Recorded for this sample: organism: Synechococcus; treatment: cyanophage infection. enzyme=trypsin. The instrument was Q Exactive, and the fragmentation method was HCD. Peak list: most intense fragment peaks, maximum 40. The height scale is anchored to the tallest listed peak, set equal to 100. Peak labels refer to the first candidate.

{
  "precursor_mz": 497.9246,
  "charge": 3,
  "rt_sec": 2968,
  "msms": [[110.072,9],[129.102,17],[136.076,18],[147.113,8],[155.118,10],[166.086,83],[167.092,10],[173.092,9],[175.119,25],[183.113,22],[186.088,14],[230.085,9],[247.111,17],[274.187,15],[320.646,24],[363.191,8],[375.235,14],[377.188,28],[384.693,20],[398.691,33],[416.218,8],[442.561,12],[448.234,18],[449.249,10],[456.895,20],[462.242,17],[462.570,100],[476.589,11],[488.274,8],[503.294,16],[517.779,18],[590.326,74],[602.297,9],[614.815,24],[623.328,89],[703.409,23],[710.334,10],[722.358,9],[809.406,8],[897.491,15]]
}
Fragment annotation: 175.12: y1, 274.19: y2, 375.24: y3, 503.29: y4, 590.33: y5, 703.41: y6, 897.49: y7, 449.25: y7++, 517.78: y8++, 623.33: y10++, 247.11: b2, 614.82: y10-NH3++, 183.11: b2-CH4SO, 476.59: prec-CH4SO+++, 110.07: H immonium
Best candidate: VM(ox)PNHH(cam)LSQTVR, fairly high
Mods: oxidation on M2 and carbamidomethylation on H6
Formula: C62H102N22O19S
Calculated mass: 1490.7412 Da
Share of listed intensity explained: 43%
Bonds covered: 9 of 11
Stretches of unproven order: V1-M2, P3-N4